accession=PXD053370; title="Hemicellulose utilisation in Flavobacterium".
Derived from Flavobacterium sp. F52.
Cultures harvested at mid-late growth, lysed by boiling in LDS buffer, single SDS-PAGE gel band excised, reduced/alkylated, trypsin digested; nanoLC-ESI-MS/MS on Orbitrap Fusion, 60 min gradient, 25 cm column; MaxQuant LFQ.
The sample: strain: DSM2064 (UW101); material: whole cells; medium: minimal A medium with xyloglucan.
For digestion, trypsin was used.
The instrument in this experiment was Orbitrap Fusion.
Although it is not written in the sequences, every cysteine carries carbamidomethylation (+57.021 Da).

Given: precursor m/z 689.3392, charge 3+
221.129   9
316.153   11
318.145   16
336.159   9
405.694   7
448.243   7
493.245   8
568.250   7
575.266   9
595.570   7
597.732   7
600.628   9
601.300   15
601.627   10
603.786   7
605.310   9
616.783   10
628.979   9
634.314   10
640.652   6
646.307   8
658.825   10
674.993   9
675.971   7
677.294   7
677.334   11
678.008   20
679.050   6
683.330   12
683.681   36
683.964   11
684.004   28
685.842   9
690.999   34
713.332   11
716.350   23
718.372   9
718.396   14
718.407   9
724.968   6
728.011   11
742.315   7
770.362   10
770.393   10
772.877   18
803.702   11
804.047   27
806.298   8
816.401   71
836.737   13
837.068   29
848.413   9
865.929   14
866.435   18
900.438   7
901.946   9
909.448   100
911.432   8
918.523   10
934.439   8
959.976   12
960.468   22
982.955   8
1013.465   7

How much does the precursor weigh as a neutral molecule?
2064.996 Da = 3 × (m/z − 1.00728).

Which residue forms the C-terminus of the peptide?
Lysine, K.

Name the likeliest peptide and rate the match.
{"FTSVSIDVTMHSSDEVIAK": "99%"}

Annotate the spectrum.
a2 221.129
internal SID 316.153
b3-H2O 318.145
b3 336.159
y9²⁺ 493.245
y12²⁺ 658.825
precursor-H2O³⁺ 683.330
y13²⁺ 716.350
y14²⁺ 772.877
y15²⁺ 816.401
y16²⁺ 865.929
y16²⁺ isotope 866.435
y17-H2O²⁺ 900.438
y17²⁺ 909.448
y18²⁺ 959.976
b18²⁺ 960.468

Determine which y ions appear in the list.
y9, y12, y13, y14, y15, y16, y17 and y18.

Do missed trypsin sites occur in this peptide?
The peptide contains none.

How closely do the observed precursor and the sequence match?
Expected m/z 689.3419; deviation -3.9 ppm.

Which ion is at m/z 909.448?
Assignment for m/z 909.448: y17²⁺, i.e. the last 17 residues (SVSIDVTMHSSDEVIAK), charge 2+.